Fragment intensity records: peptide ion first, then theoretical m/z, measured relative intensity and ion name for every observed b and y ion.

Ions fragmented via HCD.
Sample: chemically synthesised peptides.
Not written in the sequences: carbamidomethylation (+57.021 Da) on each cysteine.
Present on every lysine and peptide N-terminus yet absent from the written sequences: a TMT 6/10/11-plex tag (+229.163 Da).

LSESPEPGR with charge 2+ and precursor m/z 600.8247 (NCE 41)
175.119 400 y1
232.140 30 y2
329.193 999 y3
343.254 230 b1
430.286 140 b2
458.236 10 y4
555.289 120 y5
559.329 300 b3
642.321 250 y6
646.361 430 b4
743.414 30 b5
771.363 40 y7
858.395 200 y8
872.456 310 b6

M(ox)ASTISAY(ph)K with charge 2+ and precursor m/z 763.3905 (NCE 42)
376.276 999 y1
377.206 350 b1
448.243 110 b2
535.275 110 b3
619.305 529 y2
636.322 140 b4
690.343 529 y3
749.406 50 b5
777.375 899 y4
836.439 30 b6
890.459 300 y5
991.506 210 y6
1078.538 180 y7
1149.575 170 y8

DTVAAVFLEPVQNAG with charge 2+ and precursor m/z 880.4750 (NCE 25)
147.076 10 y2
261.119 50 y3
389.178 130 y4
446.245 10 b2
545.313 60 b3
585.299 659 y6
616.350 60 b4
687.387 150 b5
714.342 80 y7
786.456 470 b6
827.426 20 y8
933.524 280 b7
974.494 40 y9
1046.608 290 b8
1175.651 999 b9
1272.704 10 b10
1371.772 120 b11
1499.831 30 b12

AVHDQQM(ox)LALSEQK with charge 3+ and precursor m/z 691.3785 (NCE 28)
269.171 20 b3++
301.207 20 b1
326.684 40 b4++
376.276 260 y1
390.714 170 b5++
400.276 60 b2
417.250 30 y5++
454.743 490 b6++
504.334 380 y2
528.261 949 b7++
537.335 100 b3
582.828 20 y8++
584.803 719 b8++
620.321 939 b9++
633.377 350 y3
652.362 160 b4
676.863 190 b10++
720.409 999 y4
780.420 110 b5
784.901 20 b12++
833.493 599 y5
848.930 20 b13++
904.530 370 y6
908.479 70 b6
1017.614 130 y7
1055.514 20 b7
1164.650 30 y8
1239.635 10 b9

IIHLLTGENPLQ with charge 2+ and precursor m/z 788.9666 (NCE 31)
147.076 569 y1
260.160 210 y2
343.254 140 b1
357.213 999 y3
456.338 240 b2
460.810 100 b6++
471.256 130 y4
489.321 70 b7++
553.842 320 b8++
593.397 420 b3
610.864 769 b9++
659.390 210 b10++
706.481 400 b4
715.932 20 b11++
758.368 30 y7
819.565 350 b5
920.613 90 b6
977.635 40 b7
1106.677 110 b8
1220.720 200 b9

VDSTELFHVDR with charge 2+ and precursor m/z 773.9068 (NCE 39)
175.119 999 y1
290.146 96 y2
329.239 260 b1
389.214 96 y3
444.266 561 b2
526.273 137 y4
531.298 82 b3
579.803 178 b8++
629.337 55 b9++
632.345 110 b4
673.342 82 y5
686.851 68 b10++
761.388 575 b5
786.426 192 y6
874.472 588 b6
915.468 55 y7
1016.516 55 y8
1021.540 520 b7
1103.548 370 y9
1158.599 68 b8
1218.575 233 y10
1372.695 164 b10